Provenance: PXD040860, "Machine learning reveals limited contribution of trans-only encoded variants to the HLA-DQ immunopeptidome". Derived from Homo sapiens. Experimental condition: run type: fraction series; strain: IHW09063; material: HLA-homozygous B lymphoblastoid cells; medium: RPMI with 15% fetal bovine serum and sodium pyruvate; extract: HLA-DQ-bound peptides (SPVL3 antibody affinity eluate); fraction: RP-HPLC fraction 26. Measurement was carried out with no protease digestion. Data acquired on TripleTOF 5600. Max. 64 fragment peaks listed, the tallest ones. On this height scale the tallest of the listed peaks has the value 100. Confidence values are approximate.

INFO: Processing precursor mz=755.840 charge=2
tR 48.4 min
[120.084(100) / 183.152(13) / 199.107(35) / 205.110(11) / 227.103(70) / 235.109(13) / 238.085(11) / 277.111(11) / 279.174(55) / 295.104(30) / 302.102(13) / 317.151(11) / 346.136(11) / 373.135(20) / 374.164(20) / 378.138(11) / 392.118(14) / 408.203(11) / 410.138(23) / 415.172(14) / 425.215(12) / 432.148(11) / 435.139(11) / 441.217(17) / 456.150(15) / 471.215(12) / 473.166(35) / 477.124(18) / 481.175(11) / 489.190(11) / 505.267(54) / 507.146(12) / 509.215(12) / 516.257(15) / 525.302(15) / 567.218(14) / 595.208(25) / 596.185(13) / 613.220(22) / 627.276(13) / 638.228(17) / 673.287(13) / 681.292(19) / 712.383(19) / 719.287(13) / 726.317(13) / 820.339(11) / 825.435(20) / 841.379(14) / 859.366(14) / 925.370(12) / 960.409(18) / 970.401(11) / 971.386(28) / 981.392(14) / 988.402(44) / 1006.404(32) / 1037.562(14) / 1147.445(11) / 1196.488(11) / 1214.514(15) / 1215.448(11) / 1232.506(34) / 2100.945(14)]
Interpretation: DADGNGTIDFPEFL
Confidence: 90%
Modified residues: none; Chemical formula: C67H95N15O25; Explained intensity: 25%; Bonds covered: 4 of 13; Protein match: Calmodulin-1 (CALM1, P0DP23); Protein positions: 57-70; Organism: Homo sapiens
Annotated peaks: 279.174 = y2, 302.102 = b3, 473.166 = b5, 505.267 = y4, 613.220 = b7-18, 726.317 = b8-18, 988.402 = b10-18, 1006.404 = b10, 1214.514 = b12-18, 1232.506 = b12